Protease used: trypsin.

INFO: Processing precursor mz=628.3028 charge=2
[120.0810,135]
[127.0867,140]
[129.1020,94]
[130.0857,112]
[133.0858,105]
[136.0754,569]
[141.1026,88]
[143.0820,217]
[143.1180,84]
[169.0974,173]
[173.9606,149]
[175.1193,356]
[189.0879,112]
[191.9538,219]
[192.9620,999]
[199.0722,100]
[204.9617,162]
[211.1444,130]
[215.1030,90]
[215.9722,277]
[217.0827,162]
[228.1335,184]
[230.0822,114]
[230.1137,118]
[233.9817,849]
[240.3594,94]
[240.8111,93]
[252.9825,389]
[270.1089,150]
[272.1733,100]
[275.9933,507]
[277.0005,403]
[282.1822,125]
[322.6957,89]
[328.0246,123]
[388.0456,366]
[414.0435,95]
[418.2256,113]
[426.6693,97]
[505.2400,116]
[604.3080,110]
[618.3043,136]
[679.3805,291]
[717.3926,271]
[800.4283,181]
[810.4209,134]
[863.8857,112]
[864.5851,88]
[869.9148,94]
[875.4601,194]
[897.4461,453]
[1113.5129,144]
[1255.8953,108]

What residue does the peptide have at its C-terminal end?
R, that is, arginine.

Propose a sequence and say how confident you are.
{"AASESMYEVLR": "confident, 99%"}

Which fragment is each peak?
136.0754 Imm-Y, 143.0820 b2, 175.1193 y1, 230.1137 b3, 505.2400 y8-17^2, 679.3805 y5, 810.4209 y6, 897.4461 y7, 1113.5129 y9

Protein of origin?
AP-4 complex subunit epsilon-1 C-terminal domain-containing protein (PTSG_12113, F2U7H5, Salpingoeca rosetta), residues 282 to 292.

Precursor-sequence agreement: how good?
Since the calculated m/z is 628.3030, the error works out to -0.3 ppm.

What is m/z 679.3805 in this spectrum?
m/z 679.3805 is labelled y5, which refers to the last 5 residues (YEVLR), charge 1+.